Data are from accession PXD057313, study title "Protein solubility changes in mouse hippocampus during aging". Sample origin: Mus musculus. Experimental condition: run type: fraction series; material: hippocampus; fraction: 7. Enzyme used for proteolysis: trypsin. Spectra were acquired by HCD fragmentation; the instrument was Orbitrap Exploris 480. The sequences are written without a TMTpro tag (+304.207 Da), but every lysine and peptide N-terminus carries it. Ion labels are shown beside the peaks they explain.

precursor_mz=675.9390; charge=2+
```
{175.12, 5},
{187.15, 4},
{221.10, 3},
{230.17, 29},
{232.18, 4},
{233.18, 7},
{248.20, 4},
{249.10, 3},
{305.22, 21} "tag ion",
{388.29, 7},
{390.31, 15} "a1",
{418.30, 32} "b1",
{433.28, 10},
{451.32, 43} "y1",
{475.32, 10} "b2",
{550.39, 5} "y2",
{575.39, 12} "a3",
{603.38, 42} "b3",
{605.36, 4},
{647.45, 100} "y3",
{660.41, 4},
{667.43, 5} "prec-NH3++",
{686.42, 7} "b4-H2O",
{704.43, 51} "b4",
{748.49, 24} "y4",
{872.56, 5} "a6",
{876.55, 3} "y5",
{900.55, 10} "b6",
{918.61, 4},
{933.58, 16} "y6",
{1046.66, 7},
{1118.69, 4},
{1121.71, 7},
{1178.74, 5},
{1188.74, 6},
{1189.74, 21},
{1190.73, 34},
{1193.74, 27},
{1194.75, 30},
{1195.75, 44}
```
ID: LGQTPVK, confident
Formula: C49[13C]14H109N11[15N]4O16; Mass error: +7.9 ppm; Protein match: 2-(3-amino-3-carboxypropyl)histidine synthase subunit 2 (Dph2, Q9CR25); Residues whose order the peaks leave open: none